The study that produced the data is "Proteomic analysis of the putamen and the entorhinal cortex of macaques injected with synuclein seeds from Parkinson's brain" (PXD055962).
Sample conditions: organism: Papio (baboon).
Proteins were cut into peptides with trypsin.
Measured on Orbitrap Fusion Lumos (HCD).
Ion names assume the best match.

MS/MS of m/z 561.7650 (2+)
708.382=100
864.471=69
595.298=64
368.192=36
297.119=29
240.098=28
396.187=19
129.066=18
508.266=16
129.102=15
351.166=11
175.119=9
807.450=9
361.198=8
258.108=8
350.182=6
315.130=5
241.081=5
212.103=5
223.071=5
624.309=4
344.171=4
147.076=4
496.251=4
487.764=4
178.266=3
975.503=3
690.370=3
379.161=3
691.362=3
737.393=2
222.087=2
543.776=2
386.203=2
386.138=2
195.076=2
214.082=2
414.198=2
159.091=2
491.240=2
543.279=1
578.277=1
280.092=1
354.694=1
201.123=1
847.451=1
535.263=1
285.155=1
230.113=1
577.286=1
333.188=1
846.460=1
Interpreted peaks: {"175.12": "y1 +R", "333.19": "y3 +SA", "496.25": "y4 +Y", "624.31": "y5 +Q", "737.39": "y6 +L", "386.14": "b3 +C(pyrocam)EI"}
Leading candidate: C(pyrocam)EILQYSAR - 40%
Measured neutral mass: 1121.515 Da